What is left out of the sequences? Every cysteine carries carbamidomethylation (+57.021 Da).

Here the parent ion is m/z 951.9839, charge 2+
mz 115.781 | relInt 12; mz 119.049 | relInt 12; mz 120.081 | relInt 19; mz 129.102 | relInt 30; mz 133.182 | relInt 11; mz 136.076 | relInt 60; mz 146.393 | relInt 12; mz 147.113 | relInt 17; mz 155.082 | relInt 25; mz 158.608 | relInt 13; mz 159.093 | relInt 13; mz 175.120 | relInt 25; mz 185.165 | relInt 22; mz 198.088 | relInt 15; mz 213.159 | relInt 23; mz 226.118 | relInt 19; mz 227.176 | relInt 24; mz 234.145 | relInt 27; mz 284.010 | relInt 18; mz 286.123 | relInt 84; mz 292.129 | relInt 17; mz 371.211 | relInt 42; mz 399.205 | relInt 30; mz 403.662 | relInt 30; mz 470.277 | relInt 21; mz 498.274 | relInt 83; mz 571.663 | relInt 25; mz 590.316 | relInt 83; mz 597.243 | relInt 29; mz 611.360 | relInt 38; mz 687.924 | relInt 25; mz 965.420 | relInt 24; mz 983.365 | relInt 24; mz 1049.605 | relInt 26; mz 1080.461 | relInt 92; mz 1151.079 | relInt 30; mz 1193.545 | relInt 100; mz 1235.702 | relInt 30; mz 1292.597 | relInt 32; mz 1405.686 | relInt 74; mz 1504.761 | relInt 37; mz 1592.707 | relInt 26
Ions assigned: {"y(1)": 147.113, "y(2)": 234.145, "y(5)": 590.316, "y(8)": 965.420, "y(9)": 1080.461, "y(10)": 1193.545, "y(11)": 1292.597, "y(12)": 1405.686, "y(13)": 1504.761, "b(2)": 155.082, "b(3)": 286.123, "b(4)": 399.205, "b(5)": 498.274, "b(6)": 611.360, "y(1)-H2O": 129.102, "a(4)": 371.211, "a(5)": 470.277, "internal IV-CO": 185.165, "internal IV": 213.159}
Call: GPMIVLVLDEMDQLDSK
Confidence: 0.99
Modifications: none; Monoisotopic mass: 1901.9478 Da; Backbone bonds with an ion: 11 of 16; Protein: Cell division control protein 6 homolog (CDC6, Q99741); Residues: 276-292; Organism: Homo sapiens; Order not shown by the fragments: G1-P2, E10-D12, Q13-D15

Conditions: The material is from Homo sapiens. Cleavage enzyme: trypsin. Fragmentation was done with HCD.